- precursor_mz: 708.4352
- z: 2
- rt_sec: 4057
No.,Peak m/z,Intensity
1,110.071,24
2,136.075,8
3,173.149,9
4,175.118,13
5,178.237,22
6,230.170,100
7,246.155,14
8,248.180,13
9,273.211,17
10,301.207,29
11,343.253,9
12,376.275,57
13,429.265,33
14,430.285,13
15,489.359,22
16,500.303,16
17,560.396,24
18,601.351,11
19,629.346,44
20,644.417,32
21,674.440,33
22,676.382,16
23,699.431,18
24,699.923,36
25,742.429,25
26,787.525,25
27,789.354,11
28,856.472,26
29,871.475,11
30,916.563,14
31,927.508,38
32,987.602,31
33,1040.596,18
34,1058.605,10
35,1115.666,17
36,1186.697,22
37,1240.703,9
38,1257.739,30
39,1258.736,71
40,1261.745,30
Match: (tmt)-AQAELNALK(tmt)
Est. probability: 0.99
Molecular formula: C57[13C]8H112N14[15N]2O18
Calculated monoisotopic mass: 1414.8550 Da
Error: +0.6 ppm
Cleavages seen: 8 of 8
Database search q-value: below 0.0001
From protein: UEV domain-containing protein (TSG101, A0ABI7YGP3)
Protein positions: 250-258
Taxon: Felis catus
Stretches of unproven order: none
Peak assignments: 230.17 = whole tag, 376.28 = y1, 629.35 = b4, 927.51 = b7, 699.92 = precursor-NH3²⁺, 429.27 = b2, 674.44 = y4, 987.60 = y7, 301.21 = b1, 856.47 = b6, 742.43 = b5, 787.53 = y5, 560.40 = y3, 489.36 = y2, 699.43 = precursor-H2O²⁺, 1040.60 = b8, 1115.67 = y8, 273.21 = a1, 500.30 = b3, 916.56 = y6, 601.35 = a4

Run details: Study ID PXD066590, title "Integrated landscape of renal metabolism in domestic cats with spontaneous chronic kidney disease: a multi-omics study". The analysed material came from Felis catus. The sample: material: kidney cortex. Protein digestion was performed with trypsin. Tandem mass spectra were obtained on Orbitrap Fusion Lumos.